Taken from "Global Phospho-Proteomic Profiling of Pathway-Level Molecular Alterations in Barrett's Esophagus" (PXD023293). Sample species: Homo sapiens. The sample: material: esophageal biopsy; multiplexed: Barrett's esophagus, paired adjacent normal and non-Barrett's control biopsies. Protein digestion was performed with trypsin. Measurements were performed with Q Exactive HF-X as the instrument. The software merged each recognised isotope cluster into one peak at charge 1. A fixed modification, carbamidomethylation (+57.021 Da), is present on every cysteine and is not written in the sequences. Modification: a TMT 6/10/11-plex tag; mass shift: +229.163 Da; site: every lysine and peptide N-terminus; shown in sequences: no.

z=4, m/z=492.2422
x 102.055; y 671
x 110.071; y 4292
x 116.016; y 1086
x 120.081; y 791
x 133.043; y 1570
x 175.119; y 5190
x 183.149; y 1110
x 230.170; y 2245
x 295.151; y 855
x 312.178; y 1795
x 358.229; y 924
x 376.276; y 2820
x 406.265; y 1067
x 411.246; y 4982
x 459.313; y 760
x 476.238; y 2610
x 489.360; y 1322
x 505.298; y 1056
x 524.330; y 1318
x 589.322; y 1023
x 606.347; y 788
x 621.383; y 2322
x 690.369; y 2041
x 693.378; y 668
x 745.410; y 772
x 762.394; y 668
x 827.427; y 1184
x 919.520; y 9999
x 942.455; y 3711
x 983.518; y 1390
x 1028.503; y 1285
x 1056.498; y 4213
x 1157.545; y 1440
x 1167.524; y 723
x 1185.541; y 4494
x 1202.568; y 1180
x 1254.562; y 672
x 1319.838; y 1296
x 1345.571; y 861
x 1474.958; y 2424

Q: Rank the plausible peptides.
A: {"MDITHDNECPIVHR": "99%"}

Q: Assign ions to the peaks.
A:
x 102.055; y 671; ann imm. E
x 110.071; y 4292; ann imm. H
x 116.016; y 1086; ann none
x 120.081; y 791; ann none
x 133.043; y 1570; ann imm. C(cam)
x 175.119; y 5190; ann y1
x 183.149; y 1110; ann none
x 230.170; y 2245; ann cleaved tag
x 295.151; y 855; ann y2-NH3
x 312.178; y 1795; ann y2
x 358.229; y 924; ann none
x 376.276; y 2820; ann none
x 406.265; y 1067; ann none
x 411.246; y 4982; ann y3
x 459.313; y 760; ann none
x 476.238; y 2610; ann b2
x 489.360; y 1322; ann none
x 505.298; y 1056; ann none
x 524.330; y 1318; ann y4
x 589.322; y 1023; ann b3
x 606.347; y 788; ann none
x 621.383; y 2322; ann y5
x 690.369; y 2041; ann b4
x 693.378; y 668; ann none
x 745.410; y 772; ann none
x 762.394; y 668; ann none
x 827.427; y 1184; ann b5
x 919.520; y 9999; ann none
x 942.455; y 3711; ann b6
x 983.518; y 1390; ann none
x 1028.503; y 1285; ann a7
x 1056.498; y 4213; ann b7
x 1157.545; y 1440; ann a8
x 1167.524; y 723; ann b8-H2O
x 1185.541; y 4494; ann b8
x 1202.568; y 1180; ann none
x 1254.562; y 672; ann none
x 1319.838; y 1296; ann none
x 1345.571; y 861; ann b9
x 1474.958; y 2424; ann none